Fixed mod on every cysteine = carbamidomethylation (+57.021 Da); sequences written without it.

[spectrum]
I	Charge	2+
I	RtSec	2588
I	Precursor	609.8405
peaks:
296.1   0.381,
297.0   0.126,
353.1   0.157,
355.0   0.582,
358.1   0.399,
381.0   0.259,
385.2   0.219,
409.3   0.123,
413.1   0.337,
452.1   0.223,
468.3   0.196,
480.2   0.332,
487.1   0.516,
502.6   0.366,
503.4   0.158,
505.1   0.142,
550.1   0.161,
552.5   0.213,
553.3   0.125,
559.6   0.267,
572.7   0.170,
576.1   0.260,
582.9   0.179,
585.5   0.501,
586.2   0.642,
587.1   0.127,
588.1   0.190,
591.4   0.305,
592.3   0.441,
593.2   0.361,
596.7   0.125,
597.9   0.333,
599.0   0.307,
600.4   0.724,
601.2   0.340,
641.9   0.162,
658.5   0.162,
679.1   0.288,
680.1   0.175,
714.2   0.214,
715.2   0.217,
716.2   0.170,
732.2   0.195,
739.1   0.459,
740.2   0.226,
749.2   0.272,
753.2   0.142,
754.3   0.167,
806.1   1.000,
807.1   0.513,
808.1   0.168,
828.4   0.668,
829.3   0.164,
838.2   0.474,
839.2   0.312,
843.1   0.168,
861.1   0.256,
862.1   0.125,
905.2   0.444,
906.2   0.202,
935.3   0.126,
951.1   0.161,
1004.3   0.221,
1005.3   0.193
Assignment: LTVVGYVEPNK
Match confidence: 0.99
Modifications: none
Chemical formula: C56H91N13O17
Mass error: +0.7 ppm
Share of listed intensity explained: 40%
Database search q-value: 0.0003
Precursor neutral mass: 1217.666 Da
Stretches of unproven order: L1-T2, P9-K11
Fragment matches: 358.1 -> y3, 487.1 -> y4, 586.2 -> y5, 749.2 -> y6, 806.1 -> y7, 905.2 -> y8, 1004.3 -> y9, 502.6 -> y9++, 413.1 -> b4, 861.1 -> b8, 296.1 -> b3-H2O, 452.1 -> b5-H2O, 714.2 -> b7-H2O, 385.2 -> a4, 732.2 -> b7 or y6-NH3, 600.4 -> precursor-H2O++, 587.1 -> y5 isotope, 807.1 -> y7 isotope, 862.1 -> b8 isotope, 906.2 -> y8 isotope

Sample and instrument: enzyme=trypsin. Peptides were fragmented with CID. MS2 resolution: low (0.5 m/z tolerance).